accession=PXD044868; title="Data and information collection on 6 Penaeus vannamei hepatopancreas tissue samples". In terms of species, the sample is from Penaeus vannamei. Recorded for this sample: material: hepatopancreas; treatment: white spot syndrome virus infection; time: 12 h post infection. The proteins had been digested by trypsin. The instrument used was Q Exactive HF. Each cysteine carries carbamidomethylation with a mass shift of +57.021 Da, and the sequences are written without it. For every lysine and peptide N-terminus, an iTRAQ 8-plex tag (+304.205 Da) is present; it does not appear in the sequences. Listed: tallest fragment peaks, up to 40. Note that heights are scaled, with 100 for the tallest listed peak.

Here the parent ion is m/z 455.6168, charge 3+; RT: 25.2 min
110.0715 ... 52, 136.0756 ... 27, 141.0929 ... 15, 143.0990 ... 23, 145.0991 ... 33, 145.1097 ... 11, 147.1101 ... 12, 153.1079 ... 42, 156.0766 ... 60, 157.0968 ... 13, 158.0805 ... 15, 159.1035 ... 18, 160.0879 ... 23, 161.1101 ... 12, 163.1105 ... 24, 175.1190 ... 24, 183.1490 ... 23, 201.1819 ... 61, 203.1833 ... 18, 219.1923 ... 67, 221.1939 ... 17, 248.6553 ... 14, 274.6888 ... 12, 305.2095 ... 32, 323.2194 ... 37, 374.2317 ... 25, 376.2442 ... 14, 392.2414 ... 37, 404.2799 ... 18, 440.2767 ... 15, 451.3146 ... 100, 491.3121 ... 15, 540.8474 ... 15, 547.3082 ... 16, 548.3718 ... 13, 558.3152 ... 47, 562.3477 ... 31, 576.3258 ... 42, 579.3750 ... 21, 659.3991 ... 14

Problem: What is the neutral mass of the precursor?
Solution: Applying (m/z − 1.00728) × 3 yields 1363.829 Da.

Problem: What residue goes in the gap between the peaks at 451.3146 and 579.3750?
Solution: Gap 128.0604: glutamine (Q), residue mass 128.0586.

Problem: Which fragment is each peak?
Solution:
ion	m/z
y1	451.3146
y2	579.3750
b1	392.2414
b3	576.3258
y2-NH3	562.3477
b3-H2O	558.3152

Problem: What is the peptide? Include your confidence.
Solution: SPSPLQK, 95%